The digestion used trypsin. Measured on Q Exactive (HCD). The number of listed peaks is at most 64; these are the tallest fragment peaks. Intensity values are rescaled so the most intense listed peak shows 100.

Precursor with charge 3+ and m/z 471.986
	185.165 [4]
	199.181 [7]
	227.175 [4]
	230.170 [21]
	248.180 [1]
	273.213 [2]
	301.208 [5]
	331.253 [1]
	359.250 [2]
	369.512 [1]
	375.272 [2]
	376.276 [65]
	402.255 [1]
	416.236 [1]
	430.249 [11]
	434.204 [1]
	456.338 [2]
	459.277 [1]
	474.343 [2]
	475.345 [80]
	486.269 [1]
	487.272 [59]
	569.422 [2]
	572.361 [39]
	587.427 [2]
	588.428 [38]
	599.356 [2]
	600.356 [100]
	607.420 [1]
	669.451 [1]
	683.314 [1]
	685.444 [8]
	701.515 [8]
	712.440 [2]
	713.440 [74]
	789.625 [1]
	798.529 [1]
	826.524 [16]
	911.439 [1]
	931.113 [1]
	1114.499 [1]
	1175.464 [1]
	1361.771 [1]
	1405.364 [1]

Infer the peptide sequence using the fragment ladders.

The precursor, m/z 471.986 with charge state 3+, has neutral mass 1412.936 Da.

Reading from the C-terminal end, the y series starts at water plus a proton (19.018):
y1 376.276: +357.258 = K(+229.16)
y2 475.345: +99.069 = V
y3 588.428: +113.083 = L/I
y4 701.515: +113.087 = L/I
From the final y ion to the whole peptide (MH+): 712.43 = a gap, left open

b ions, from the N-terminus, starting at a proton (1.007):
b1 301.208: +300.201 = A with the terminal +229.16
b2 430.249: +129.041 = E
b3 487.272: +57.023 = G
b4 600.356: +113.084 = L/I
b5 713.440: +113.084 = L/I
b6 826.524: +113.084 = L/I
Delta mass, final b ion to full peptide (MH+ minus water): 569.41 = a gap, left open

The peptide [TMT6plex]-AEGILLLVK[TMT6plex] is the match, with a theoretical mass of 1412.937 Da. Telling L from I takes more than these masses.

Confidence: confident, 99%
Fragment assignments: 600.356 [b4]; 475.345 [y2]; 713.440 [b5]; 376.276 [y1]; 487.272 [b3]; 572.361 [a4]; 588.428 [y3]; 230.170 [cleaved tag]; 826.524 [b6]; 430.249 [b2]; 685.444 [a5]; 701.515 [y4]; 199.181 [int. IL-CO]; 301.208 [b1]; 227.175 [int. IL]; 273.213 [a1]; 359.250 [y1-NH3]; 402.255 [a2]; 798.529 [a6]; 459.277 [a3]